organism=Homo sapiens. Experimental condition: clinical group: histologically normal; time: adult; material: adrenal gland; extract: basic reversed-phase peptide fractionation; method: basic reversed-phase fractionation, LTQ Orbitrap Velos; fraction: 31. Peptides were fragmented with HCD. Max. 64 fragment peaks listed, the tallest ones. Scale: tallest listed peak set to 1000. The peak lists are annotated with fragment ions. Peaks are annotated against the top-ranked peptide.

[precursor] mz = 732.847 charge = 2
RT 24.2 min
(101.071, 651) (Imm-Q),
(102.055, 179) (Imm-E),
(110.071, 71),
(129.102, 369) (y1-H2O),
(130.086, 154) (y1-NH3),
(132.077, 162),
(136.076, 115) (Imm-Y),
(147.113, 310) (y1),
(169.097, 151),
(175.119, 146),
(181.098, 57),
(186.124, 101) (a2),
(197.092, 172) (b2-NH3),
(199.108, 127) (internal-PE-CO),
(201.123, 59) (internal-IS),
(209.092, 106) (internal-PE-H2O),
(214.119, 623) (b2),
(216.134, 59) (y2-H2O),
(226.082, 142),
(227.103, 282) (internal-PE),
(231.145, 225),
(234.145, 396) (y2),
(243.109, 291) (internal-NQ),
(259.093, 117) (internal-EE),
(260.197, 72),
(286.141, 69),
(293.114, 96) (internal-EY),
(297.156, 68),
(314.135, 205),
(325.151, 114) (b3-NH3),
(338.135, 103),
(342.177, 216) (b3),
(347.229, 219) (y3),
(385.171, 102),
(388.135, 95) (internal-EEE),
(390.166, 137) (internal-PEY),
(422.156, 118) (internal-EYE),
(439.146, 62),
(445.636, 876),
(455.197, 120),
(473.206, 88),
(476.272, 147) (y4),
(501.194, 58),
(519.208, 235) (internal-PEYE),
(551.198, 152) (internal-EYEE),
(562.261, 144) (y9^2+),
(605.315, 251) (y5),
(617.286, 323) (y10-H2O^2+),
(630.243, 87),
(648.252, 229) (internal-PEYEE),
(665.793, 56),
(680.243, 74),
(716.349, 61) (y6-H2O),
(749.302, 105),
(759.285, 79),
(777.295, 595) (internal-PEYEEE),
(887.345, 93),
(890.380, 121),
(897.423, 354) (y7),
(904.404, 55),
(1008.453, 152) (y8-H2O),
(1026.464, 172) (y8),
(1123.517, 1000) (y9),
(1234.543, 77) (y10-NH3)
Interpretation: VNQPEYEEEISK
Probability correct: 99%
Theoretical neutral mass: 1463.6780 Da
Intensity explained: 72%
Organism: Homo sapiens
Precursor neutral mass: 1463.679 Da
Order not fixed by the main ion series: V1-N2, Y6-E7